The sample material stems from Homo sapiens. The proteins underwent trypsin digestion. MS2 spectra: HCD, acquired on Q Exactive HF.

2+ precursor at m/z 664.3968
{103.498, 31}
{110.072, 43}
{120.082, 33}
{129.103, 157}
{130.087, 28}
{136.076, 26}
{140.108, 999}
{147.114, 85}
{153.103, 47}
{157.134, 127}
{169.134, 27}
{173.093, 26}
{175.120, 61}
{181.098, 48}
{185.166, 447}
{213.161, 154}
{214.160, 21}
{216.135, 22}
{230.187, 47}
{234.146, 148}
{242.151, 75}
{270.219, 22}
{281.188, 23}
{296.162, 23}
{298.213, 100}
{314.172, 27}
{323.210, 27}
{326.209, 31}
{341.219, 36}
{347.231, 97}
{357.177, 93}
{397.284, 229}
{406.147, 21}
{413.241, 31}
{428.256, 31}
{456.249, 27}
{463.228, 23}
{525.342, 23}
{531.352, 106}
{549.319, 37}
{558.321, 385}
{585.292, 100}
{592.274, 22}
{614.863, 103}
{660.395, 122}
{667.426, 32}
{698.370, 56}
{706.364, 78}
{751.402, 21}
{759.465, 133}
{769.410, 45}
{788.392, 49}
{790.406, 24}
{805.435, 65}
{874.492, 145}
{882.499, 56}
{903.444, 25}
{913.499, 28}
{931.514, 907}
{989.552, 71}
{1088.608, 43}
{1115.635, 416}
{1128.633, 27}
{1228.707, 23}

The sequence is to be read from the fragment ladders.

Converting the precursor at m/z 664.3968 (2+) to neutral mass gives 1326.779 Da.

For the y series, read from the C-terminus and start from water plus a proton (19.018):
y1 147.114: +128.096 = K
y2 234.146: +87.032 = S
y3 347.231: +113.085 = L/I
y(n) 531.352: +184.121 = possibly A + L/I
y(n) 660.395: +129.043 = E
y(n) 759.465: +99.070 = V
y(n) 874.492: +115.027 = D
y(n) 931.514: +57.022 = G
y(n) 1115.635: +184.121 = possibly A + L/I
From: last y ion; to: whole peptide (MH+); difference: 212.15 = possibly L/I + V

b ladder, starting at 1.007 for a proton, read from the N-terminus:
b2 213.161: +212.154 = possibly L/I + V
b(n) 397.284: +184.123 = possibly A + L/I

From these steps alone: [212.154][184.123]GDVE[184.121]LSK. L = Leu or Ile.

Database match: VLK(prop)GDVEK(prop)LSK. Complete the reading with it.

VL weighs 212.152, for the gap of 212.154.
K(prop) weighs 184.121, for the gap of 184.123.
K(prop) weighs 184.121, for the gap of 184.121.
Whole peptide: calculated 1326.776 Da, measured 1326.779.

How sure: good, 90%
Marked peaks:
129.103: y1-H2O
130.087: y1-NH3
147.114: y1
185.166: a2
213.161: b2
216.135: y2-H2O
234.146: y2
242.151: int K(prop)G
270.219: int LK(prop)-CO
296.162: int EK(prop)-H2O
298.213: int LK(prop)
314.172: int EK(prop)
347.231: y3
357.177: int K(prop)GD
397.284: b3
413.241: int VEK(prop)
456.249: int K(prop)GDV
531.352: y4
549.319: y9-H2O^2+
558.321: y9^2+
614.863: y10^2+
660.395: y5
759.465: y6
874.492: y7
913.499: y8-H2O
931.514: y8
1115.635: y9